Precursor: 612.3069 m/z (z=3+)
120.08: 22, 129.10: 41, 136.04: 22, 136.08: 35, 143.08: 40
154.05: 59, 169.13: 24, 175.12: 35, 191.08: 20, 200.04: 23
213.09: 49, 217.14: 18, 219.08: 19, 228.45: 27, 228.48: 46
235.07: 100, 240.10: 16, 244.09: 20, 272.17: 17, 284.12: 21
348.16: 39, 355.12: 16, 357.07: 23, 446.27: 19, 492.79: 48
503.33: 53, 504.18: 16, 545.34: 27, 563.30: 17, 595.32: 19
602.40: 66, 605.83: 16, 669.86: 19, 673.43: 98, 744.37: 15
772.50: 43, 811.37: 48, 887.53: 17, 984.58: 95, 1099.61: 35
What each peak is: 503.33 is y4 | 602.40 is y5 | 673.43 is y6 | 772.50 is y7 | 887.53 is y8 | 984.58 is y9 | 492.79 is y9(2+) | 1099.61 is y10 | 744.37 is y13(2+) | 235.07 is b2 | 348.16 is b3 | 129.10 is y1-18 | 605.83 is y11-17(2+) | 669.86 is y12-18(2+) | 213.09 is int(DP) | 244.09 is int(QD)
ID: SM(+15.99)LMEQDPDVAVTVRK
Assignment confidence: 0.98
Other candidates: none found
Mods: oxidation on M2
Theoretical neutral mass: 1833.8965 Da
Mass error: +1.3 ppm
Bond coverage: 9 of 15
Source protein: Nucleolar complex protein 3 homolog (NOC3L, Q8WTT2)
Protein positions: 241-256
Protein's organism: Homo sapiens

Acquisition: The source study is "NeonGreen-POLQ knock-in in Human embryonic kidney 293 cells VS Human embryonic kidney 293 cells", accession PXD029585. The sample was taken from Homo sapiens. The sample: strain: HEK-293T; material: nuclear extract; extract: mNeonGreen-Trap immunoprecipitation. Cleaved with trypsin. Instrument and fragmentation method: Orbitrap Exploris 480, HCD.